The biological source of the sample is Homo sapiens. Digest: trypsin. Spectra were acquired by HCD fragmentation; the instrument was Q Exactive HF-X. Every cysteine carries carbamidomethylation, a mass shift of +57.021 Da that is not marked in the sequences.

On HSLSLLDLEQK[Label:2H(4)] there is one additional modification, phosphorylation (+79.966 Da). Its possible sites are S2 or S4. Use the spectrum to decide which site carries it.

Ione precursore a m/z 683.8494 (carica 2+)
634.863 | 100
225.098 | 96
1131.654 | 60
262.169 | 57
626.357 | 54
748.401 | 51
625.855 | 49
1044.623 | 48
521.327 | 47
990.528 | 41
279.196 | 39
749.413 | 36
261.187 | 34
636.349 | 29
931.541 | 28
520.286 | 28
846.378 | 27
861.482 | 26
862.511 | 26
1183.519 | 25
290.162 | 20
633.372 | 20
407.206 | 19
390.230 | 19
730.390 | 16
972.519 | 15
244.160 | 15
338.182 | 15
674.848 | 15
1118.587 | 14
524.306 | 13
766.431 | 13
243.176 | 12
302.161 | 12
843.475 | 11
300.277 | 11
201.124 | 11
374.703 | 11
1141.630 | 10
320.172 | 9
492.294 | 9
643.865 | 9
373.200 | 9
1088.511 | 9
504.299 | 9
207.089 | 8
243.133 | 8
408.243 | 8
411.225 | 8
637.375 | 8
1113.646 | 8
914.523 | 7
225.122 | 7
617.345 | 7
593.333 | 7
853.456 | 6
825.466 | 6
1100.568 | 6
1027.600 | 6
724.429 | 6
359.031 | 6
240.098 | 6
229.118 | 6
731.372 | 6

The modified residue is S4: HSLS[Phospho]LLDLEQK[Label:2H(4)]. A modification at S4 accounts for b2 at 225.098 and b3 at 338.182, whereas one at S2 does not.

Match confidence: secure
Assignments: 279.196 [y2], 408.243 [y3], 521.327 [y4], 636.349 [y5], 862.511 [y7], 225.098 [b2], 338.182 [b3], 846.378 [b7], 1088.511 [b9], 261.187 [y2-H2O], 262.169 [y2-NH3], 390.230 [y3-H2O], 504.299 [y4-NH3], 931.541 [y8-H3PO4], 1044.623 [y9-H3PO4], 1131.654 [y10-H3PO4], 207.089 [b2-H2O], 320.172 [b3-H2O], 407.206 [b4-H3PO4], 520.286 [b5-H3PO4], 633.372 [b6-H3PO4], 748.401 [b7-H3PO4], 374.703 [b7-H3PO4++], 861.482 [b8-H3PO4], 990.528 [b9-H3PO4], 1118.587 [b10-H3PO4], 634.863 [parent-H3PO4++], 674.848 [parent-H2O++], 201.124 [int(SL)], 225.122 [int(LE-H2O)], 229.118 [int(LD)], 243.133 [int(LE)]